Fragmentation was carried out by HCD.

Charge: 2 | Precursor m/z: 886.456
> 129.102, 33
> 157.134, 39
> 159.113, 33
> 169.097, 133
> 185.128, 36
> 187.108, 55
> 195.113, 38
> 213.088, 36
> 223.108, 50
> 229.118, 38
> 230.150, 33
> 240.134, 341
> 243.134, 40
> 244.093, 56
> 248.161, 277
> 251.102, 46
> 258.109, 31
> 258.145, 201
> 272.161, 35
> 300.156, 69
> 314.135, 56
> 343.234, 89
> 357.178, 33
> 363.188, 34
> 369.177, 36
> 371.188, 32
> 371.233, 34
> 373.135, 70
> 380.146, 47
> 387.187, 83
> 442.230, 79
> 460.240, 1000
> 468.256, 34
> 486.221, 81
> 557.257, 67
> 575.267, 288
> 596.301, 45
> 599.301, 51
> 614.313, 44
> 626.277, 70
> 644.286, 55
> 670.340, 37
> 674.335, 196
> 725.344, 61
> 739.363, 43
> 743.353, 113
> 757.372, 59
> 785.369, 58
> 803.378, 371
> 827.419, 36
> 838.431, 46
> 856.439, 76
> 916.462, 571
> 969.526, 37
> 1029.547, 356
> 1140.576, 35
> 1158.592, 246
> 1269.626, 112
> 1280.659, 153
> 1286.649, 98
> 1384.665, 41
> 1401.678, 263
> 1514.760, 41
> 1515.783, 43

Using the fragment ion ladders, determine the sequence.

The precursor m/z of 886.456 at charge 2+ translates to a neutral mass of 1770.897 Da.

Reading from the C-terminal end, the y series starts at water plus a proton (19.018):
y2 248.161: +229.143 = a gap that may be K + T (this step gives no order)
y3 363.188: +115.027 = D
y4 460.240: +97.052 = P
y5 575.267: +115.027 = D
y6 674.335: +99.068 = V
y7 803.378: +129.043 = E
y8 916.462: +113.084 = L/I
y9 1029.547: +113.085 = L/I
y10 1158.592: +129.045 = E
y11 1286.649: +128.057 = Q
y12 1401.678: +115.029 = D
y13 1514.760: +113.082 = L/I
Step from the last y ion to MH+: 257.14 = a gap that may be E + K, or R + T (this step gives no order)

Reading from the N-terminal end, the b series starts at a proton (1.007):
b2 187.108: +186.101 = a gap that may be S + V (this step gives no order)
b3 258.145: +71.037 = A
b4 371.233: +113.088 = L/I
b6 614.313: +243.080 = a gap that may be D + Q, or E + N (this step gives no order)
b7 743.353: +129.040 = E
b8 856.439: +113.086 = L/I
b9 969.526: +113.087 = L/I

These steps get as far as (186.101 Da)ALDQELLEVDPD(229.143 Da), leaving the gaps open. L stands for leucine or isoleucine, which have the same mass.

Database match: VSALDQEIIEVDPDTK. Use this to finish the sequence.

- VS: calculated 186.100, observed 186.101
- TK: calculated 229.143, observed 229.143
Whole peptide: calculated 1770.889 Da, measured 1770.897.

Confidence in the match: 0.99
Peak annotations: 460.240 is y4 | 916.462 is y8 | 803.378 is y7 | 1029.547 is y9 | 240.134 is b3-H2O | 575.267 is y5 | 248.161 is y2 | 1401.678 is y12 | 1158.592 is y10 | 258.145 is b3 | 674.335 is y6 | 169.097 is b2-H2O | 743.353 is b7 | 1269.626 is y11-NH3 | 1286.649 is y11 | 343.234 is a4 | 387.187 is SALD internal | 486.221 is LDQE internal | 442.230 is y4-H2O | 856.439 is b8 | 373.135 is DQE internal | 300.156 is ALD internal | 557.257 is y5-H2O | 725.344 is b7-H2O | 785.369 is y7-H2O | 244.093 is DQ internal | 314.135 is PDT internal | 187.108 is b2 | 838.431 is b8-H2O | 596.301 is b6-H2O | 614.313 is b6 | 1514.760 is y13 | 243.134 is EI internal | 157.134 is AL-CO internal | 229.118 is LD internal | 969.526 is b9 | 213.088 is DP internal | 185.128 is AL internal | 272.161 is SAL internal | 1140.576 is y10-H2O | 371.233 is b4 | 363.188 is y3 | 230.150 is a3 | 129.102 is y1-H2O | 357.178 is LDQ internal | 159.113 is a2 | 258.109 is QE internal